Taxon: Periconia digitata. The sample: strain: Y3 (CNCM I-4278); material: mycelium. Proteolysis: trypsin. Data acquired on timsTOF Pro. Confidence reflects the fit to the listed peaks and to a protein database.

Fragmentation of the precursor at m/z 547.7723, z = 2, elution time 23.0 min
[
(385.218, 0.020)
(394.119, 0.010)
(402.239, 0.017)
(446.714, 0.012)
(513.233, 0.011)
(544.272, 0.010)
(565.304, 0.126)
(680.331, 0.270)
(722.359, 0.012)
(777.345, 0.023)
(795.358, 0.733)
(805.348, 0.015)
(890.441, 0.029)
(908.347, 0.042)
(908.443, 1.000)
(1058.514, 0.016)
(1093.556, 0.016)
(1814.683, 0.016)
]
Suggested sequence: SVLDDYQVR, probability 99%
Mass error: -9.4 ppm | Explained intensity: 93% | Cleavages seen: 5 of 8 | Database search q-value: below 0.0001 | Taxon: Periconia digitata | Precursor neutral mass: 1093.530 Da | Residues whose order the peaks leave open: S1-V2, Q7-R9
What each peak is:
908.443,y7
795.358,y6
680.331,y5
565.304,y4
777.345,y6-H2O
385.218,y3-NH3
402.239,y3
394.119,DDY internal